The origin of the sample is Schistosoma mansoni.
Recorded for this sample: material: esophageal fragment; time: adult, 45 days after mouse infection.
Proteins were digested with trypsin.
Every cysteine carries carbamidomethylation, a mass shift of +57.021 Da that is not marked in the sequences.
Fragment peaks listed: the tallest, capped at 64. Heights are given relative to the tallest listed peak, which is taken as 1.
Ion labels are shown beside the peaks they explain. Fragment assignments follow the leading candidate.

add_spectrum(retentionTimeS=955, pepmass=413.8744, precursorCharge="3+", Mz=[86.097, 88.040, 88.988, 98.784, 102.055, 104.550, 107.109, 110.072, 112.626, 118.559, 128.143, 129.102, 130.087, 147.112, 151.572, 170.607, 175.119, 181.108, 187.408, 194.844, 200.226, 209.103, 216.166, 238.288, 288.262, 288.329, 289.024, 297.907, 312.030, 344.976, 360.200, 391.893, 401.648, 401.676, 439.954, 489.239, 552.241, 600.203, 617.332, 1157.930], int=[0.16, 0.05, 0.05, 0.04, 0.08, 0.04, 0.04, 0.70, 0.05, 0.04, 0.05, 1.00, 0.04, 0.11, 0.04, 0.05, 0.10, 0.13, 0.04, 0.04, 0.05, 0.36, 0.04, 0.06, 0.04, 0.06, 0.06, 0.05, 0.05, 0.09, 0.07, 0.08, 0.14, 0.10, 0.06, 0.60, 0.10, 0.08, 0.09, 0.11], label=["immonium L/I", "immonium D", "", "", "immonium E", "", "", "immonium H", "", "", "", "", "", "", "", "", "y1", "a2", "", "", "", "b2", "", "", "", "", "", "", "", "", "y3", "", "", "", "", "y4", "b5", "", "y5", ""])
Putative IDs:
- HALDDAKENAR (near certain)
Precursor mass error: +0.8 ppm
Intensity explained: 48%
Bonds covered: 6 of 10
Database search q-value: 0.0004
Protein: Putative lupus la ribonucleoprotein (A0A3Q0KKC9)
Protein positions: 965-975
Order not shown by the fragments: H1-A2, L3-D5, N9-A10